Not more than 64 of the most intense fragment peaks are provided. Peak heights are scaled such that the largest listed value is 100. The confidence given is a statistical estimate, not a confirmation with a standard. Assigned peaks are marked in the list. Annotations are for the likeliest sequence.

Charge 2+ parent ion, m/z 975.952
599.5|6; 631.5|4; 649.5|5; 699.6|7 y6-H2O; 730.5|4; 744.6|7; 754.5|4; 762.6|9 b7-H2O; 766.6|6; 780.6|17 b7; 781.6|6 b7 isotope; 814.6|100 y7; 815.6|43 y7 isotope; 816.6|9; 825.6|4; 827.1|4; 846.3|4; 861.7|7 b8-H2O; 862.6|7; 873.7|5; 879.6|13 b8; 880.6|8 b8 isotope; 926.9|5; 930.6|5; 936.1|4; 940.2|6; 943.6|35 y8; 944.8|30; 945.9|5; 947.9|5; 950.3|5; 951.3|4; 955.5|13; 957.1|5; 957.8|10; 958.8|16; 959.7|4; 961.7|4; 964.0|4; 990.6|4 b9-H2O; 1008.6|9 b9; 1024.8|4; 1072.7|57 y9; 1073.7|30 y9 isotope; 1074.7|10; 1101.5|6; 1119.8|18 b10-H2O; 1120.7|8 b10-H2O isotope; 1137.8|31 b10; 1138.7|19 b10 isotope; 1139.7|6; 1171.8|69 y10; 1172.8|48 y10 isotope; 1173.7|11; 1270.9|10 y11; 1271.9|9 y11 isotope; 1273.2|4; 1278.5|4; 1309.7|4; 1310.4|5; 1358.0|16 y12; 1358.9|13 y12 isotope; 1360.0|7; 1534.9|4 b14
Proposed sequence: ISDDYSVVEEPENGEIR
Reliability: fairly high, 90%
Next best: none
Modifications: none
Calculated monoisotopic mass: 1949.8854 Da
Share of listed intensity explained: 70%
Bond coverage: 7 of 16
Measured neutral mass: 1949.889 Da
Residues whose order the peaks leave open: I1-Y5, P11-G14, E15-R17

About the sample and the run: Species of origin: Selaginella moellendorffii. Recorded for this sample: run type: fraction series; material: green tissue; extract: native protein extract, size exclusion chromatography; fraction: SEC fraction 06. The digest was prepared with trypsin. The measurements were made on Orbitrap Fusion Lumos. Fragments were measured at unit resolution, so match them within 0.5 m/z.